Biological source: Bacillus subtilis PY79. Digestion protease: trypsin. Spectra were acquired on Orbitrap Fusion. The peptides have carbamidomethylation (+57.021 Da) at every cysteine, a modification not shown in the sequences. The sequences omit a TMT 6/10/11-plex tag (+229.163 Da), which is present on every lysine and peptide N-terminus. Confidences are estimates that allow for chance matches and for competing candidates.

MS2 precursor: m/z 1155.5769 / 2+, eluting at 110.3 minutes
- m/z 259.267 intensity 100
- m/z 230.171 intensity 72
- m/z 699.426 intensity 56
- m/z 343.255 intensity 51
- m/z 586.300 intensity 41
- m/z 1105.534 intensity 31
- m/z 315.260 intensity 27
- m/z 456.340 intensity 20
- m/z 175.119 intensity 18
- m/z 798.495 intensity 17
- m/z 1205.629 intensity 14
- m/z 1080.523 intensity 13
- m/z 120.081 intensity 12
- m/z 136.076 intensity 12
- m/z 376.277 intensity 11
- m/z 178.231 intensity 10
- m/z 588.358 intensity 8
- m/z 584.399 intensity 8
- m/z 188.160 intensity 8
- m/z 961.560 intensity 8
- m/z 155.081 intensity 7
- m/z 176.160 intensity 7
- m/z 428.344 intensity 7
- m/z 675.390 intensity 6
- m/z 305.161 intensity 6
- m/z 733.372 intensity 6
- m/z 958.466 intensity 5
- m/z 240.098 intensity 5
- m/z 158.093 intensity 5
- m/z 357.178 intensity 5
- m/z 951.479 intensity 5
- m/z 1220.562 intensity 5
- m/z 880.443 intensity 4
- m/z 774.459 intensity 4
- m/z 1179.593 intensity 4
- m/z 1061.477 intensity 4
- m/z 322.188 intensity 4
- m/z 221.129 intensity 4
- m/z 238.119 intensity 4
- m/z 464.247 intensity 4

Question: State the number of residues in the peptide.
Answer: Number of residues: 17.

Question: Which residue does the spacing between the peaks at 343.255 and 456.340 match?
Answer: Between the peaks lies a gap of 113.085, matching leucine or isoleucine (L/I), for which the residue mass is 113.084.

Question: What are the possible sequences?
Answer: LIQDVYEDFGLSDYTFR, 99%

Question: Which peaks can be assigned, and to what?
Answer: y1 175.119; y2 322.188; y4 586.300; y8 958.466; y9 1105.534; y10 1220.562; b1 343.255; b2 456.340; b3 584.399; b4 699.426; b5 798.495; b6 961.560; b8 1205.629; y1-17 158.093; y2-17 305.161; a1 315.260; a2 428.344; int IQD 357.178; Imm-F 120.081; Imm-Y 136.076; intact tag 230.171

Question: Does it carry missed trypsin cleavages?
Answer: The peptide contains none.